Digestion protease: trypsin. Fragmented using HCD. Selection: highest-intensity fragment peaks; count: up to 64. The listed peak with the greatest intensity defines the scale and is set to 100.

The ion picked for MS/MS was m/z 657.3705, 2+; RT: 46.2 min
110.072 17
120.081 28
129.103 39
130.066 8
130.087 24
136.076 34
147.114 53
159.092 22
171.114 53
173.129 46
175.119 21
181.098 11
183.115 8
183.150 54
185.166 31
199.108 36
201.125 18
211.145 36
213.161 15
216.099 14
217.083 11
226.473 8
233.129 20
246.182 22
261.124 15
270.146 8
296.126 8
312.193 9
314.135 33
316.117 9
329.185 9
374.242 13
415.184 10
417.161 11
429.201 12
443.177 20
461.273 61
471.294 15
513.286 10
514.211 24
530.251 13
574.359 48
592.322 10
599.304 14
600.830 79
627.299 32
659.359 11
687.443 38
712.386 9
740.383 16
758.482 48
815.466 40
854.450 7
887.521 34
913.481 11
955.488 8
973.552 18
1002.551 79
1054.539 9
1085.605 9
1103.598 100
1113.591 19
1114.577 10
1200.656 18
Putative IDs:
  LPTDEALLSQVK (secure, 99%)
Mods: none | Formula: C58H100N14O20 | Calculated mass: 1312.7238 Da | Precursor mass error: +2.0 ppm | Share of listed intensity explained: 72% | Neutral mass: 1312.726 Da | Residues the ladder does not order: none
Marked peaks:
y10	1103.598
y11^2	600.830
y9	1002.551
y4	461.273
a2	183.150
PT-28 internal	171.114
y1	147.114
y7	758.482
y5	574.359
LS-28 internal	173.129
y1-18	129.103
y6	687.443
b2	211.145
PT internal	199.108
y8	887.521
PTD internal	314.135
b6	627.299
y1-17	130.087
y2	246.182
PTDE internal	443.177
LS internal	201.125
y11	1200.656
b7	740.383
a6	599.304
SQ internal	216.099
y3	374.242
DEAL internal	429.201
PT-18 internal	181.098
TDEA internal	417.161
TD internal	217.083
y11-17^2	592.322
LSQ internal	329.185
DEA internal	316.117
a7	712.386
b3	312.193
PTD-18 internal	296.126
LS-18 internal	183.115